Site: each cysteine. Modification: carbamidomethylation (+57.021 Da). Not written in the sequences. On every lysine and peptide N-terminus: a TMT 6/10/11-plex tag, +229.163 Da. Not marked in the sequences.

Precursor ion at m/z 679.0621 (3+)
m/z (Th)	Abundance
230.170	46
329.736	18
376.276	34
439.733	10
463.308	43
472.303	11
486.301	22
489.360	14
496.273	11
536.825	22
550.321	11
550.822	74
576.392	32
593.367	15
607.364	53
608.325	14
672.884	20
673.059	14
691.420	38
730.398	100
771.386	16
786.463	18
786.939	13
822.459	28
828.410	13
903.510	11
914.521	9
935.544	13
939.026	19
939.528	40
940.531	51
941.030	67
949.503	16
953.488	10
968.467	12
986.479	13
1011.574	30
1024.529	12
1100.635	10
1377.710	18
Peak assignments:
| m/z | ion |
|---|---|
| 376.276 | y1 |
| 463.308 | y2 |
| 576.392 | y3 |
| 691.420 | y4 |
| 822.459 | y5 |
| 935.544 | y6 |
| 1377.710 | y10 |
| 329.736 | b2^2 |
| 486.301 | b5^2 |
| 1100.635 | b6 |
| 550.822 | b6^2 |
| 607.364 | b7^2 |
| 672.884 | b8^2 |
| 730.398 | b9^2 |
| 786.939 | b10^2 |
| 673.059 | parent-H2O^3 |
| 230.170 | intact tag |
Candidate: AKPSEELMDISK
Confidence in the match: 99%
Modified residues: only the fixed ones
Molecular formula: C81[13C]12H158N17[15N]3O27S
Monoisotopic mass: 2034.1640 Da
Order not shown by the fragments: A1-K2, P3-E5

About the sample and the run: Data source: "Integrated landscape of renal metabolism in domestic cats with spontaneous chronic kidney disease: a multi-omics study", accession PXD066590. Origin (species): Felis catus. Recorded for this sample: material: kidney medulla. Protease for the digest: trypsin. Which instrument? Orbitrap Fusion Lumos.